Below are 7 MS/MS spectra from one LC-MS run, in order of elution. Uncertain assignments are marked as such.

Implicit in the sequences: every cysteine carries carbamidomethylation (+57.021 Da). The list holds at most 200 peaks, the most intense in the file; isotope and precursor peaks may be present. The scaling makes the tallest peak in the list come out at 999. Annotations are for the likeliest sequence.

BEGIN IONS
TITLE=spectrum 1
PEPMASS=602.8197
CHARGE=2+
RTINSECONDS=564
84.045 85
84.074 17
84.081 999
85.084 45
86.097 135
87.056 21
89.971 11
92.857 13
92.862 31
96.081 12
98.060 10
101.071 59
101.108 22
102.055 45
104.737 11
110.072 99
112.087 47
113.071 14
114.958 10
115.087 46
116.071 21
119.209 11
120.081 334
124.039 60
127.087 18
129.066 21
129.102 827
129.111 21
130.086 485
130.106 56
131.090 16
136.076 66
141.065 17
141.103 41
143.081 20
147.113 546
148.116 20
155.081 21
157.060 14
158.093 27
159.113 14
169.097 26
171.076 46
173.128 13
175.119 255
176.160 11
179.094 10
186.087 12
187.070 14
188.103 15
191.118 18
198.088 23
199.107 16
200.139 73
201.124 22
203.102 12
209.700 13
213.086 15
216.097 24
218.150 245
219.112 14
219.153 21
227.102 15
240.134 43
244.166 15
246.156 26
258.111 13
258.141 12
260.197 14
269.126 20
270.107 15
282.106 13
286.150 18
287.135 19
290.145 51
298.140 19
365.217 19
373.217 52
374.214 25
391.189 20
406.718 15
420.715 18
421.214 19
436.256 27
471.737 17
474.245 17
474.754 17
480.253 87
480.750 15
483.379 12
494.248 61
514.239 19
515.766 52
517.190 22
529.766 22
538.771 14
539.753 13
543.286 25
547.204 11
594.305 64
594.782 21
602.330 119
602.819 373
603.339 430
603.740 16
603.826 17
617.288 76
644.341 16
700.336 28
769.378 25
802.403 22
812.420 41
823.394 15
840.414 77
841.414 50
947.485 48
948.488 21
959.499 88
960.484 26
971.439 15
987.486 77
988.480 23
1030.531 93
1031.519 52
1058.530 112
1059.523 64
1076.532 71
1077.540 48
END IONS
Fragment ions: no ion series assigned
Proposed peptides: unassigned

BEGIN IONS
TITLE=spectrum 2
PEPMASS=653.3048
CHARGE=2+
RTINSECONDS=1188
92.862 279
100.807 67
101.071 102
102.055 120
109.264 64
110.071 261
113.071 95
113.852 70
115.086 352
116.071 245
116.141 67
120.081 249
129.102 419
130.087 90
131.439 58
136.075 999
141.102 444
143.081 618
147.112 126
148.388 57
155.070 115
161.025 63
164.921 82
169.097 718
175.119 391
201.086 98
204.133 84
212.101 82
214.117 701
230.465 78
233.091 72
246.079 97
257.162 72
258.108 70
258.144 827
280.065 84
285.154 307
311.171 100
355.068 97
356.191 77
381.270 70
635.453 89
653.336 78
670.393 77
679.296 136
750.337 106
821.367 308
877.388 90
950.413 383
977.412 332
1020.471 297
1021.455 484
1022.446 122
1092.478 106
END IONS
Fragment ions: 258.144 y3, 679.296 y8, 750.337 y9, 821.367 y10, 950.413 y11, 1021.455 y12, 1092.478 y13, 143.081 b2, 214.117 b3, 285.154 b4, 356.191 b5, 977.412 b12, 311.171 y4-18, 115.086 a2, 257.162 a4, 141.102 internal AP-28, 169.097 internal AP, 201.086 internal AE, 102.055 immonium E
Proposed peptides:
#1 AAAAAEAAGAAEAPAA with a sodium ion in place of a proton (+21.982 Da) (unlocalised) (confidence 0.90)

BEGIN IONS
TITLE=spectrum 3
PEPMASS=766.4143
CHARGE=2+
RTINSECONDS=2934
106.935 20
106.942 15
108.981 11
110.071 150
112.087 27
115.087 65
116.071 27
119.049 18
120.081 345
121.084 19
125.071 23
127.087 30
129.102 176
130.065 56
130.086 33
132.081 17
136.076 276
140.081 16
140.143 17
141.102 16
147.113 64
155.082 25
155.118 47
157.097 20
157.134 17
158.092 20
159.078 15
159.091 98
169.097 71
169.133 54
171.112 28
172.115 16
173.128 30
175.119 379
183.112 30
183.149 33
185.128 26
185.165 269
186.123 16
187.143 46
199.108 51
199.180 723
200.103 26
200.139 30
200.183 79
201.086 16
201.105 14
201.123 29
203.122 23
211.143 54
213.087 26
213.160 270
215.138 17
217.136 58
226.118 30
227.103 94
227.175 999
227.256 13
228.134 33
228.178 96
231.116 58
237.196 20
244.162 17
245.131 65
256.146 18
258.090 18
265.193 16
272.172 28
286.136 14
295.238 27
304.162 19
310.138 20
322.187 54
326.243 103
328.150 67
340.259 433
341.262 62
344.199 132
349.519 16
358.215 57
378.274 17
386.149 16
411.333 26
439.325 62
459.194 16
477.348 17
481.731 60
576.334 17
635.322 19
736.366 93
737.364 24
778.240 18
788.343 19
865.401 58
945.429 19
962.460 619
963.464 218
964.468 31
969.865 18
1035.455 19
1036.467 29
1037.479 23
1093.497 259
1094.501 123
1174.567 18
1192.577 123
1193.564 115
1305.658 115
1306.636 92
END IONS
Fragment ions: 175.119 y1, 304.162 y2, 635.322 y5, 865.401 y7, 962.460 y8, 481.731 y8(2+), 1093.497 y9, 1192.577 y10, 1305.658 y11, 227.175 b2, 340.259 b3, 439.325 b4, 158.092 y1-17, 945.429 y8-17, 1174.567 y10-18, 199.180 a2, 411.333 a4, 173.128 internal SL-28, 183.112 internal SL-18, 185.165 internal LV-28, 201.123 internal SL, 203.122 internal VM-28, 213.160 internal LV, 231.116 internal VM, 310.138 internal PE[Methyl]S-18, 326.243 internal ILV, 328.150 internal PE[Methyl]S, 344.199 internal LVM, 459.194 internal MPE[Methyl]S, 112.087 immonium R-17, 200.183 a2+i, 228.178 b2+i, 341.262 b3+i, 963.464 y8+i, 964.468 y8+2i, 1094.501 y9+i
Proposed peptides:
#1 LILVMPE[Methyl]SMSLER (confidence 0.20)
#2 LILVMPE[Methyl]SMSIER (confidence 0.15)
#3 LILVMPESMSLE[Methyl]R (confidence 0.10)
#4 something unlisted (confidence 0.55)

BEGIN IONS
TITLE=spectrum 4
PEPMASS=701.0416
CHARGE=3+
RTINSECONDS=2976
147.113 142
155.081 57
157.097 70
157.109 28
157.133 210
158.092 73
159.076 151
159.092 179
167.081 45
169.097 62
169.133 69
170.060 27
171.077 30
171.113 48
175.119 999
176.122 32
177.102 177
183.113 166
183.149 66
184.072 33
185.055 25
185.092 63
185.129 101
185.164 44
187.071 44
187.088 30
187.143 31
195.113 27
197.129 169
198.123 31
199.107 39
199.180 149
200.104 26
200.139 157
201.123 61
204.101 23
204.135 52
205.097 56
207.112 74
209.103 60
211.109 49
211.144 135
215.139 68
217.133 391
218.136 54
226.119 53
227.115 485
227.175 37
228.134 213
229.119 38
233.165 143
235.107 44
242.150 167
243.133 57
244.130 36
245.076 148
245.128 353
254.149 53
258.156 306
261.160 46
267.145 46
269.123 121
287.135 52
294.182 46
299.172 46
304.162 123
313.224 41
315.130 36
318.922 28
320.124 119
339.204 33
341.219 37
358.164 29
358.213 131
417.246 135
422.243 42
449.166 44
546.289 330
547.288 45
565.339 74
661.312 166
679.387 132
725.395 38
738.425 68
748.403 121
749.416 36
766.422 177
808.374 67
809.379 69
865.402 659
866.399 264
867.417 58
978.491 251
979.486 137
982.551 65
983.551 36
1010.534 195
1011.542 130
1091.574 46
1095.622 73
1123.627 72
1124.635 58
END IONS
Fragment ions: 175.119 y1, 304.162 y2, 417.246 y3, 546.289 y4, 661.312 y5, 865.402 y7, 978.491 y8, 1091.574 y9, 258.156 b2, 679.387 b6, 766.422 b7, 1010.534 b9, 1123.627 b10, 157.109 y1-18, 158.092 y1-17, 287.135 y2-17, 748.403 b7-18, 738.425 a7, 982.551 a9, 320.124 internal GFD, 358.164 internal DEI, 358.213 internal PFL, 422.243 internal PPLN, 449.166 internal GFDE, 176.122 y1+i, 547.288 y4+i, 866.399 y7+i, 979.486 y8+i, 983.551 a9+i, 1011.542 b9+i, 1124.635 b10+i
Proposed peptides:
#1 SR[Methyl]PPLNSPFLLGFDEIER (confidence 0.85)
#2 something unlisted (confidence 0.15)

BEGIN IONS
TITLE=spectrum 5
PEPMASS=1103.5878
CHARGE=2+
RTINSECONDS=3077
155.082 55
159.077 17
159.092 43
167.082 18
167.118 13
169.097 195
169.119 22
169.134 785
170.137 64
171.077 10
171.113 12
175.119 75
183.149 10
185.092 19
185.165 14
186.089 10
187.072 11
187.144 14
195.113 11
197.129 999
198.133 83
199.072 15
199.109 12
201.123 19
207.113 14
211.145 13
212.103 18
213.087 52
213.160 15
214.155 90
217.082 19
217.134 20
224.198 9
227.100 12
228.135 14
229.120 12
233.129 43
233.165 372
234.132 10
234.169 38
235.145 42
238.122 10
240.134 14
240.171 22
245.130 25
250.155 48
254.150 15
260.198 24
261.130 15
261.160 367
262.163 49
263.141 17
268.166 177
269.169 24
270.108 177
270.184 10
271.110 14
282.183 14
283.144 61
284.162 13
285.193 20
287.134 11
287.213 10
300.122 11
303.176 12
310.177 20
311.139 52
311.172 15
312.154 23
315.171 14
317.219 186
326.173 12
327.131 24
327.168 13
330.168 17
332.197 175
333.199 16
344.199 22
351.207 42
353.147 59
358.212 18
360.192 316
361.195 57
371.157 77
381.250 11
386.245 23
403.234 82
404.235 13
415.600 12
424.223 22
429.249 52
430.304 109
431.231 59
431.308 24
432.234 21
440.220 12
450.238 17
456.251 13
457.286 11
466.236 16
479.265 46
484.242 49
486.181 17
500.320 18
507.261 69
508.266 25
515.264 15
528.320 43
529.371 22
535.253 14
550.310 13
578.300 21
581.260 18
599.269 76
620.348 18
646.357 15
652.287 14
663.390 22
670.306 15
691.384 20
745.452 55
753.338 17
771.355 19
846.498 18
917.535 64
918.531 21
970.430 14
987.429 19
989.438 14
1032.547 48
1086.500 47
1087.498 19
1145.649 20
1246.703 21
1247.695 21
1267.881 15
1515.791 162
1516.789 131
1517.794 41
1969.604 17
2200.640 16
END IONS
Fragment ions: 260.198 y2, 317.219 y3, 430.304 y4, 529.371 y5, 745.452 y7, 261.160 b2, 332.197 b3, 429.249 b4, 528.320 b5, 691.384 b6, 233.165 a2, 663.390 a6, 268.166 internal APV, 270.108 internal PGD, 270.184 internal VIG, 282.183 internal LAP, 312.154 internal DTL-18, 330.168 internal DTL, 360.192 internal PVY, 371.157 internal PGDT, 381.250 internal LAPV, 431.231 internal APVY, 484.242 internal PGDTL, 599.269 internal PGDTLD, 234.169 a2+i, 262.163 b2+i, 269.169 internal APV+i, 271.110 internal PGD+i, 333.199 b3+i, 361.195 internal PVY+i, 431.308 y4+i, 432.234 internal APVY+i
Proposed peptides:
#1 FLAPVYPGDTLDAVSEVIGLK isolated at M+2 (confidence 0.90)

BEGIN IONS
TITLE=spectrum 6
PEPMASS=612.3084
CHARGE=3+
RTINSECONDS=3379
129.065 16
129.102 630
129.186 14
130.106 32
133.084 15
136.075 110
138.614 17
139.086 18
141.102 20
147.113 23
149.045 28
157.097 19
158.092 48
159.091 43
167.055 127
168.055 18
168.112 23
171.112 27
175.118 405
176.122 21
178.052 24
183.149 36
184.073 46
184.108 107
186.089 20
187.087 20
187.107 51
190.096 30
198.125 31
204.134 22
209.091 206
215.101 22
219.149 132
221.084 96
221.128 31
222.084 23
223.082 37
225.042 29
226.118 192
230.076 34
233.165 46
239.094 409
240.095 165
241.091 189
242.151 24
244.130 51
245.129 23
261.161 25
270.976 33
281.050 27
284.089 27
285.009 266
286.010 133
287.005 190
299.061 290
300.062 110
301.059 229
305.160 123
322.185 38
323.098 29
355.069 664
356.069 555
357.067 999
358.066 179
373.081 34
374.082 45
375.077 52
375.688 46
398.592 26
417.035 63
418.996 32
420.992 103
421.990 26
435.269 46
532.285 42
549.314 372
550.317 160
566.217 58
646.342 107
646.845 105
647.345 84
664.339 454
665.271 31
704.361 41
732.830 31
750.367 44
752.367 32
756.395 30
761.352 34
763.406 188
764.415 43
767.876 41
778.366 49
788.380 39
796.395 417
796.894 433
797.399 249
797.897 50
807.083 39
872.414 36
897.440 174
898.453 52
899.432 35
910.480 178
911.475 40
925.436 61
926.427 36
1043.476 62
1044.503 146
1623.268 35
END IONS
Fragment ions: 175.118 y1, 322.185 y2, 435.269 y3, 549.314 y4, 664.339 y5, 763.406 y6, 910.480 y7, 767.876 y12(2+), 796.395 y13(2+), 244.130 b2, 566.217 b5, 778.366 b7, 925.436 b8, 158.092 y1-17, 305.160 y2-17, 532.285 y4-17, 226.118 b2-18, 761.352 b7-17, 897.440 a8, 176.122 y1+i, 550.317 y4+i, 764.415 y6+i, 796.894 y13(2+)+i, 797.399 y13(2+)+2i, 797.897 y13(2+)+3i, 911.475 y7+i
Proposed peptides:
#1 DKGQDVLFFVDNIFR and a sodium ion in place of a proton (+21.982 Da), position not fixed by the fragments (confidence 0.90)

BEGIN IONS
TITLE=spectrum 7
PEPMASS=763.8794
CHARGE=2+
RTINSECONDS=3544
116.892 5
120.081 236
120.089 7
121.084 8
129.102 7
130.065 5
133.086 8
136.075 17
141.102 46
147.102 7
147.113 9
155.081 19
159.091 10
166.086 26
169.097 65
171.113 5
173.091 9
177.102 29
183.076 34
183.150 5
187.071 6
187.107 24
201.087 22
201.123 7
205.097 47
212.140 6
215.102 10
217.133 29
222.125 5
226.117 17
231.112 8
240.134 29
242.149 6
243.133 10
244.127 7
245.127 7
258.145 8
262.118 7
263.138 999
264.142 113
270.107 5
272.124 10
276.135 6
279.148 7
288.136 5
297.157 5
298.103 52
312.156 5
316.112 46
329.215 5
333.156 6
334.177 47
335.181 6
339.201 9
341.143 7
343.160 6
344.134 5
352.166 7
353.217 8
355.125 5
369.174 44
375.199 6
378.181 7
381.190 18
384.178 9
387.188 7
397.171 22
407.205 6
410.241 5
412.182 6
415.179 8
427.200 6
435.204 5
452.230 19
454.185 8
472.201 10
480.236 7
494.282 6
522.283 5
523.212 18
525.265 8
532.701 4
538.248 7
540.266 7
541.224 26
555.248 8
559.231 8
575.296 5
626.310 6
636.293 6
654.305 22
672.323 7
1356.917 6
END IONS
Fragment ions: 166.086 y1, 263.138 y2, 334.177 y3, 201.087 b2, 316.112 b3, 415.179 b4, 472.201 b5, 559.231 b6, 672.323 b7, 245.127 y2-18, 183.076 b2-18, 298.103 b3-18, 397.171 b4-18, 454.185 b5-18, 541.224 b6-18, 654.305 b7-18, 173.091 a2, 387.188 a4, 141.102 internal AP-28, 169.097 internal AP, 171.113 internal LG, 177.102 internal GF-28, 187.071 internal AD, 187.107 internal DV-28, 201.123 internal SI, 205.097 internal GF, 215.102 internal DV, 226.117 internal VGS-18, 240.134 internal GSI-18, 244.127 internal VGS, 258.145 internal GSI, 262.118 internal GFG, 272.124 internal DVG, 276.135 internal GFA, 343.160 internal ADVG, 352.166 internal FGF, 375.199 internal LGFG, 120.081 immonium F, 121.084 immonium F+i, 264.142 y2+i, 335.181 y3+i
Proposed peptides:
#1 EADVGSILGFGFAPF (confidence 0.90)

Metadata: Microbial communities from a methane-fed bioreactor using selenate as the electron acceptor were studied to link community members to methane oxidation and selenate reduction. Metagenomes from biological replicates served as the protein database for metaproteomic detection of expressed proteins. Digestion was done with trypsin. Data were collected with HCD fragmentation on Q Exactive Plus.